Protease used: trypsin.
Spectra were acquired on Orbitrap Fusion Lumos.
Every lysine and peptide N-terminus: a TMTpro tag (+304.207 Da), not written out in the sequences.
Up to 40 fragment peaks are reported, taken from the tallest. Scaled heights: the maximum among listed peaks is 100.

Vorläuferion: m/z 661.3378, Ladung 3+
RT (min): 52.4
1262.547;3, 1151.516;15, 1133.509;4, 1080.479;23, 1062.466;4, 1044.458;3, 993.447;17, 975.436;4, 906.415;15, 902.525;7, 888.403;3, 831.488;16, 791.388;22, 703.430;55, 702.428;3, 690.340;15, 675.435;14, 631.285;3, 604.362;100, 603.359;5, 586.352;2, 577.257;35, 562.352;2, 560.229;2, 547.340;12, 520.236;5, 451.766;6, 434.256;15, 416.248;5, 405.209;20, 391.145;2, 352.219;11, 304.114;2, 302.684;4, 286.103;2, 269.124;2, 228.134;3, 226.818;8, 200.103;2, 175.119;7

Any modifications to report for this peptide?
No, there is none to report.

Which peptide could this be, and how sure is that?
1. ELGVQASSDTIGDTER (firm)

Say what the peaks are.
175.119,y1
200.103,int QA
228.134,int VQ
286.103,int SDT-H2O
304.114,int SDT
391.145,int SSDT
405.209,y3
434.256,b1
520.236,y4
547.340,b2
560.229,y5-NH3
577.257,y5
586.352,b3-H2O
604.362,b3
631.285,y12-H2O²⁺
675.435,a4
690.340,y6
703.430,b4
791.388,y7
831.488,b5
888.403,y8-H2O
902.525,b6
906.415,y8
975.436,y9-H2O
993.447,y9
1062.466,y10-H2O
1080.479,y10
1133.509,y11-H2O
1151.516,y11
1262.547,y12-NH3

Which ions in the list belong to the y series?
y1, y3, y4, y5, y6, y7, y8, y9, y10 and y11.

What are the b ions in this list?
b1, b2, b3, b4, b5 and b6.

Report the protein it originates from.
Flagellin (B9G79_15385, A0A1Z3NBM8), residues 94 to 109; it is shared, with other genes numbering 1.

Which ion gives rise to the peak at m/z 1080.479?
The ion observed at m/z 1080.479 is y10. It represents the last 10 residues (SSDTIGDTER), charge 1+.